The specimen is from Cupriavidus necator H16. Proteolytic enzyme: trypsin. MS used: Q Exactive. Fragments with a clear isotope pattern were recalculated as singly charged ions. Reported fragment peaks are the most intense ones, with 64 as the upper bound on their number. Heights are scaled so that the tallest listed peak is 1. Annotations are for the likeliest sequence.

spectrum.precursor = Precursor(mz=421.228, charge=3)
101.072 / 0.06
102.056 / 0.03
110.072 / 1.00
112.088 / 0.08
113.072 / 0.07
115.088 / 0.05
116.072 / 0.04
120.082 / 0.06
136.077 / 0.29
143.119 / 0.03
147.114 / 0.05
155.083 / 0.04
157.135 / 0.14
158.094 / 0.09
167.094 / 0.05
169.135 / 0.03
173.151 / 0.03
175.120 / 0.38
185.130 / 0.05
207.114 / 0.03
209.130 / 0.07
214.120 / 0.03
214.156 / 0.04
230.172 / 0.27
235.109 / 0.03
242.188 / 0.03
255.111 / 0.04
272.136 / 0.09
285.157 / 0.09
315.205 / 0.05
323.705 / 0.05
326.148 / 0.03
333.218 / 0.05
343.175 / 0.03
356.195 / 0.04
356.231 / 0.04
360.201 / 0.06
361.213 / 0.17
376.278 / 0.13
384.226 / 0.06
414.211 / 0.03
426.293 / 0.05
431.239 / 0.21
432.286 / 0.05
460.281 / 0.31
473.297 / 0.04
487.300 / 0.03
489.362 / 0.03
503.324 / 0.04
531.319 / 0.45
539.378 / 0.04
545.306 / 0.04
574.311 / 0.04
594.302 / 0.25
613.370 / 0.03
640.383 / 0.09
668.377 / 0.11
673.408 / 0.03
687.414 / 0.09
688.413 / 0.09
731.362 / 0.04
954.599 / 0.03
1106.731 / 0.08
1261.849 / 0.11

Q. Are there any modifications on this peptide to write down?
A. Yes. Reportable: a TMT 6/10/11-plex tag on the N-terminus.

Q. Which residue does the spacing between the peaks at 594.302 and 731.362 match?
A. Spacing 137.060 -> histidine (H), residue mass 137.059.

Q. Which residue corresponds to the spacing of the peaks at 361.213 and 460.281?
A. Here the gap is 99.068, a match for valine (V) with its residue mass of 99.068.

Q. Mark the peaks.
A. [(175.120, "y1 +R"), (360.201, "y3 +AN"), (431.239, "y4 +A"), (594.302, "y5 +Y"), (731.362, "y6 +H"), (361.213, "b1 +(+229.16)-M"), (460.281, "b2 +V"), (531.319, "b3 +A"), (668.377, "b4 +H"), (158.094, "y1-NH3"), (272.136, "y2-NH3"), (343.175, "y3-NH3"), (414.211, "y4-NH3"), (333.218, "a1"), (432.286, "a2"), (503.324, "a3"), (640.383, "a4"), (207.114, "internal YA-CO"), (235.109, "internal YA"), (110.072, "imm. H"), (112.088, "imm. R-NH3"), (136.077, "imm. Y"), (230.172, "whole tag")]

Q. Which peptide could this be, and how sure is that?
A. (+229.16)-MVAHYAANR
Confidence in the match: almost certain

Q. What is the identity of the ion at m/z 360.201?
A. The ion y3 accounts for m/z 360.201: the last 3 residues (ANR), charge 1+.

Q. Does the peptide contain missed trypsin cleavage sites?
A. No site was missed.